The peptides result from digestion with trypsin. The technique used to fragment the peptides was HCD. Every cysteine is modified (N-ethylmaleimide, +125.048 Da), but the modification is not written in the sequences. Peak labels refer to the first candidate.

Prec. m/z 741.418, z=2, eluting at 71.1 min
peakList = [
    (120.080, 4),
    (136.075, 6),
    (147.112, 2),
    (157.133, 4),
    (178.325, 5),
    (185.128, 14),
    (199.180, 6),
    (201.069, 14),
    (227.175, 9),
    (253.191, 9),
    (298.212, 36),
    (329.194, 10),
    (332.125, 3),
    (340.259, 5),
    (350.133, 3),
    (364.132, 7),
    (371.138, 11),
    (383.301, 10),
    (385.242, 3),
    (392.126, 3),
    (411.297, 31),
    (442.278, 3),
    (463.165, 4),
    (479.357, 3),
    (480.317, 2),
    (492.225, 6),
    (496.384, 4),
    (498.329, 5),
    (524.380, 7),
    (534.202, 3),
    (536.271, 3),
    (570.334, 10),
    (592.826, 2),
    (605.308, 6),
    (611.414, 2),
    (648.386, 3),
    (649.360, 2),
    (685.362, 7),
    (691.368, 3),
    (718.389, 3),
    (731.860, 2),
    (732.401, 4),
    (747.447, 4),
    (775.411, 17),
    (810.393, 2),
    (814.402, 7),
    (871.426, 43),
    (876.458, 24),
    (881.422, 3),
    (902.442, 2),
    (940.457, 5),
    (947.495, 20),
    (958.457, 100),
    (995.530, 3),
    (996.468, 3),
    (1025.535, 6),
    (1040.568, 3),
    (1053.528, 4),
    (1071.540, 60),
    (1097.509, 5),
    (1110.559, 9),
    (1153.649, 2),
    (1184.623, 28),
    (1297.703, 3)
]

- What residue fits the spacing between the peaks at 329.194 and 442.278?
  gap=113.084; residue=leucine or isoleucine (L/I); residue mass=113.084

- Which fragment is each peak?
  329.194 y3 +GPR | 442.278 y4 +I | 570.334 y6 +GA | 685.362 y7 +D | 814.402 y8 +E | 871.426 y9 +G | 958.457 y10 +S | 1071.540 y11 +L | 536.271 y11(2+) | 1184.623 y12 +L | 1297.703 y13 +I | 649.360 y13(2+) | 185.128 b2 +LA | 298.212 b3 +I | 411.297 b4 +L | 524.380 b5 +L | 611.414 b6 +S | 1040.568 b11 | 1153.649 b12 +I | 940.457 y10-H2O | 1053.528 y11-H2O | 157.133 a2 | 383.301 a4 | 496.384 a5 | 199.180 int(IL-CO) | 227.175 int(IL) | 340.259 int(ILL)

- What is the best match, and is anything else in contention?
  LAILLSGEDGAIGPR
Probability: 0.99
Alternative assignments: nothing close